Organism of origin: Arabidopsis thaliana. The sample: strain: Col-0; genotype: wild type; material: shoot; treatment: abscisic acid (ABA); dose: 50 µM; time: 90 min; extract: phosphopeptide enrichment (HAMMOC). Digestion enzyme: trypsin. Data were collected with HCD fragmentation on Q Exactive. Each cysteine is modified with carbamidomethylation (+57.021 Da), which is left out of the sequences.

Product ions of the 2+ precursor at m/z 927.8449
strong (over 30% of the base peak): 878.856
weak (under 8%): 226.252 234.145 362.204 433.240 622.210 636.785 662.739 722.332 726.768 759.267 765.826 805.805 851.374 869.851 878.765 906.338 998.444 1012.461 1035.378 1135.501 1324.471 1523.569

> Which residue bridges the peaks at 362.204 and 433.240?
Spacing 71.036 -> alanine (A), residue mass 71.037.

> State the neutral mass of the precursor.
M = (m/z − 1.00728) × 2 = 1853.675 Da.

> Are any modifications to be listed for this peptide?
Yes, the peptide has acetylation on the N-terminus and phosphorylation on S1.

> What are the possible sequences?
{"[Acetyl]-S[Phospho]DEEHHFESSDAGASK": "99%"}

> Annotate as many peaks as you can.
234.145	y2
362.204	y4
433.240	y5
622.210	b5-H3PO4
636.785	y12++
662.739	b11-H3PO4++
722.332	y8
726.768	b13-H3PO4++
759.267	b6-H3PO4
765.826	y14++
805.805	b15-H3PO4++
851.374	y9
878.856	precursor-H3PO4++
906.338	b7-H3PO4
998.444	y10
1035.378	b8-H3PO4
1135.501	y11
1324.471	b11-H3PO4
1523.569	b14-H3PO4

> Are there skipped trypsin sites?
Zero.

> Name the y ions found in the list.
y2, y4, y5, y8, y9, y10, y11, y12 and y14.

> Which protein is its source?
Eukaryotic translation initiation factor 5A-1 (ELF5A-1, Q9XI91), residues 2 to 17.